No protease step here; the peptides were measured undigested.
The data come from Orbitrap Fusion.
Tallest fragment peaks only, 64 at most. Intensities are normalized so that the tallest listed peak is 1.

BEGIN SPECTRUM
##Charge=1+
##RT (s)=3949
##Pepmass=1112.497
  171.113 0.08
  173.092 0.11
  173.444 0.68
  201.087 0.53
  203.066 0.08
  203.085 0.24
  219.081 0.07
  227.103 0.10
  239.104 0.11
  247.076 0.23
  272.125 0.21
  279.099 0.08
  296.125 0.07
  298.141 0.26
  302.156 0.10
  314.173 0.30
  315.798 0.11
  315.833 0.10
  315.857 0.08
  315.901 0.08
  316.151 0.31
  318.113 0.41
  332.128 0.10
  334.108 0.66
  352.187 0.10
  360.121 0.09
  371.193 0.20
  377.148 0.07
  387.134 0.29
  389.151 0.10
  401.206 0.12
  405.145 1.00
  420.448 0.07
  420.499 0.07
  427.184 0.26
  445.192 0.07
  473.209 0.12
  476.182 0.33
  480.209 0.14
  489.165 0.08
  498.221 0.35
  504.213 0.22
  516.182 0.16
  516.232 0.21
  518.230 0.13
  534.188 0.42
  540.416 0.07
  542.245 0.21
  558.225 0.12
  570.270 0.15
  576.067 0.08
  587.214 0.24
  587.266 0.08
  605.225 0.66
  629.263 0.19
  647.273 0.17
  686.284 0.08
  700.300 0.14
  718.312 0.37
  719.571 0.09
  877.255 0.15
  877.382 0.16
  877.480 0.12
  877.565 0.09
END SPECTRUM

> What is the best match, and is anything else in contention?
AEISDMAVNY (almost certain)

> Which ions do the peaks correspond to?
- y2 +NY, 296.13
- b2 +AE, 201.09
- b3 +I, 314.17
- b4 +S, 401.21
- b5 +D, 516.23
- b6 +M, 647.27
- b7 +A, 718.31
- b5-H2O, 498.22
- b6-H2O, 629.26
- b7-H2O, 700.30
- a2, 173.09

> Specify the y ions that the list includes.
y2.